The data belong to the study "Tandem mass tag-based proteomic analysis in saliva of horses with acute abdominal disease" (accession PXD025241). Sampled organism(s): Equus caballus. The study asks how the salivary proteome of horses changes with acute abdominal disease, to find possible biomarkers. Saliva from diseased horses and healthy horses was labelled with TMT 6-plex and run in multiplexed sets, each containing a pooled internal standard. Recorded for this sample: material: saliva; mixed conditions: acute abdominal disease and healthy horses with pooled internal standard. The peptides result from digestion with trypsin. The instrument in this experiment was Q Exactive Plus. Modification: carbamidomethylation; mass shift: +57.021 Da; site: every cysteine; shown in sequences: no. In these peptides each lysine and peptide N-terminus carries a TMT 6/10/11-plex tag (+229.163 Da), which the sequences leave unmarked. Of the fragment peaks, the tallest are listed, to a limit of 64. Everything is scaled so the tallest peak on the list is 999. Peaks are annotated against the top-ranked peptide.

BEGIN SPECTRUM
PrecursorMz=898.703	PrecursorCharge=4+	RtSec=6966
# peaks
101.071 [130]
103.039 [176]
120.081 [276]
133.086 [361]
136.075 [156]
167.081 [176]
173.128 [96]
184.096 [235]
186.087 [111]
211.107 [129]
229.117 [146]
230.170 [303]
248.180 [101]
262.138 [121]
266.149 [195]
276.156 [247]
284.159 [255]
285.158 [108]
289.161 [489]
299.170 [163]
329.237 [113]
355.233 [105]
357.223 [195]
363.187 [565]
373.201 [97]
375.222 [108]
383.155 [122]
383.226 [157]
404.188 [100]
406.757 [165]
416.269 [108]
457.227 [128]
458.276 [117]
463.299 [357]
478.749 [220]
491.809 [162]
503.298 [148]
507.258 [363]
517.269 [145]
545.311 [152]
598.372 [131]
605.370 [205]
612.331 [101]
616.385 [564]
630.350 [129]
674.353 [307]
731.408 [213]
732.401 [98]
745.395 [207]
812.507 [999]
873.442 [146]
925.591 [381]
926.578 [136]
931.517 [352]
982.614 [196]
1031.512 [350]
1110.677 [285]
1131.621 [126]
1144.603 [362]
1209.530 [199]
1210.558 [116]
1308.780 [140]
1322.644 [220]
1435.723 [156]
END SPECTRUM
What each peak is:
m/z 289.161: y2
m/z 404.188: y3
m/z 517.269: y4
m/z 630.350: y5
m/z 731.408: y6
m/z 931.517: y8
m/z 1131.621: y10
m/z 329.237: b1
m/z 458.276: b2
m/z 674.353: b4
m/z 745.395: b5
m/z 873.442: b6
m/z 1031.512: b8
m/z 1144.603: b9
m/z 266.149: internal-PSV-H2O
m/z 284.159: internal-PSV
m/z 383.226: internal-PSVV
m/z 101.071: imm Q
m/z 230.170: intact tag
Candidate peptides:
1. VETDAQTGLPSVVLGECSDDSASISLTLLDNR: 0.90
Share of listed intensity explained: 31%
Bond coverage: 14 of 31
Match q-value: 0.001
Observed mass: 3590.783 Da